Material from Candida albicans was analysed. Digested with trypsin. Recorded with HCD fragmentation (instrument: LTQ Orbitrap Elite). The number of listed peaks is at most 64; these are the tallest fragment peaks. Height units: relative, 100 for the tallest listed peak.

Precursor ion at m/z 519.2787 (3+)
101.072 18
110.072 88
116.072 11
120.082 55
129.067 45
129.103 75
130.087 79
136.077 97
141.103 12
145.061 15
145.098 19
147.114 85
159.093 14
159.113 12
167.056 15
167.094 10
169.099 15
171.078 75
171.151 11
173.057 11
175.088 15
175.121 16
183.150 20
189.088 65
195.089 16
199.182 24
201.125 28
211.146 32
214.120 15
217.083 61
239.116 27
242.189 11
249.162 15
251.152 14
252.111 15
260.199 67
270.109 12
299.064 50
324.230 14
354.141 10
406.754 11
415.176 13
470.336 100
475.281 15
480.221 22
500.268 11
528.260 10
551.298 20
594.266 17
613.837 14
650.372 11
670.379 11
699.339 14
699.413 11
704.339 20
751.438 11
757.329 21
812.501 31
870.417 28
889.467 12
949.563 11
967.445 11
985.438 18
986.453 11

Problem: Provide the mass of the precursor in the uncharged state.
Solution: Mass (neutral) 1554.814 Da, computed as (m/z − 1.00728) × 3.

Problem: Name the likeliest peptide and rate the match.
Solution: TDLYNHLNDPLLK [99%]

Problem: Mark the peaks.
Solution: 470.336 (y4), 136.077 (immonium Y), 110.072 (immonium H), 147.114 (y1), 130.087 (y1-NH3), 129.103 (y1-H2O), 260.199 (y2), 189.088 (a2), 217.083 (b2), 211.146 (PL internal), 812.501 (y7), 183.150 (PL-CO internal), 475.281 (y8++), 252.111 (NH internal), 613.837 (y10++), 324.230 (PLL internal), 251.152 (HL internal), 415.176 (YNH internal), 406.754 (y7++), 670.379 (y11++), 949.563 (y8), 699.413 (y6), 242.189 (y2-H2O), 528.260 (LYNH internal)

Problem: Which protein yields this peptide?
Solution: Mitochondrial aspartate-glutamate transporter AGC1 (AGC1, Q5AL11), residues 251 to 263.

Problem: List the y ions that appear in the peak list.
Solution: y1, y2, y4, y6, y7, y8, y10 and y11.

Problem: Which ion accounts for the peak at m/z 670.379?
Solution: Peak m/z 670.379 -> y11++: the last 11 residues (LYNHLNDPLLK), charge 2+.

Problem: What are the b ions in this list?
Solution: b2.